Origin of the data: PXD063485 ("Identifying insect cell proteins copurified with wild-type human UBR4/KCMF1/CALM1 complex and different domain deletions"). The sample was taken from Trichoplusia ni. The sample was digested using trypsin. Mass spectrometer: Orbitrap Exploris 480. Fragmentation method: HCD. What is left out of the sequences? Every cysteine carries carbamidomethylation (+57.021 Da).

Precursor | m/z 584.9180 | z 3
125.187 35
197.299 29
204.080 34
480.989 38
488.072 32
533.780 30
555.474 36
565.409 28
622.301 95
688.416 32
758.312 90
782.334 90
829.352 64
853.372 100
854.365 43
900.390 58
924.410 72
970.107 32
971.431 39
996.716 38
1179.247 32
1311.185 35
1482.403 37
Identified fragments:
| m/z | ion |
|---|---|
| 622.301 | y5 |
| 782.334 | y6 +C |
| 853.372 | y7 +A |
| 924.410 | y8 +A |
| 758.312 | b7 |
| 829.352 | b8 +A |
| 900.390 | b9 +A |
| 971.431 | b10 +A |
Candidates, best first:
- AARDDNDAAACCSSLR [90%]
Modifications: only the fixed ones | Theoretical neutral mass: 1751.7315 Da | Precursor mass error: +0.4 ppm | Share of listed intensity explained: 54% | Cleavages seen: 5 of 15 | Protein: Trithorax group protein osa (LOC113499557, A0A7E5W5B5) | Protein's organism: Trichoplusia ni | Measured neutral mass: 1751.732 Da | Order not fixed by the main ion series: A1-D7, C12-R16